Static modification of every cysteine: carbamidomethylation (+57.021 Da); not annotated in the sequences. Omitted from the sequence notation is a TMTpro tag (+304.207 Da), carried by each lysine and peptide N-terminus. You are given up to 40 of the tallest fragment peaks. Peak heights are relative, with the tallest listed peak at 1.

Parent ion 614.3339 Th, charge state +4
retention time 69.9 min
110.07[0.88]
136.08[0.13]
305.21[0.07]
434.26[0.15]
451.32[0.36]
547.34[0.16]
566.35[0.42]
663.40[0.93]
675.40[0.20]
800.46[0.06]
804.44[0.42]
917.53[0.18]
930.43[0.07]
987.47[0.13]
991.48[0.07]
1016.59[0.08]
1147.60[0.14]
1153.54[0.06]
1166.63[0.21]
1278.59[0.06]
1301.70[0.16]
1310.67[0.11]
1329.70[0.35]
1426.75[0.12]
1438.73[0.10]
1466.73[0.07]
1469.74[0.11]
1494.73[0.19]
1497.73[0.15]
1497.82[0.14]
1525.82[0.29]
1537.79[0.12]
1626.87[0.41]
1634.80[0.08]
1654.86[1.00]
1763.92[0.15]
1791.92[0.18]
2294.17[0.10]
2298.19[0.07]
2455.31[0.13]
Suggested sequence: no reliable match
Neutral mass: 2453.306 Da

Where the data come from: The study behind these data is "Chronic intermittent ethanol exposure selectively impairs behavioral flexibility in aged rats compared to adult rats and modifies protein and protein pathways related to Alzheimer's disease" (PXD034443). Sample: Rattus norvegicus. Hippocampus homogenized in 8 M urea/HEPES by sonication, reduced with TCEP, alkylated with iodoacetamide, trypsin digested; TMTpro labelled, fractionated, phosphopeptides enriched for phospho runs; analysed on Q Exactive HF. The peptides come from proteins digested with trypsin. The instrument in this experiment was Q Exactive HF.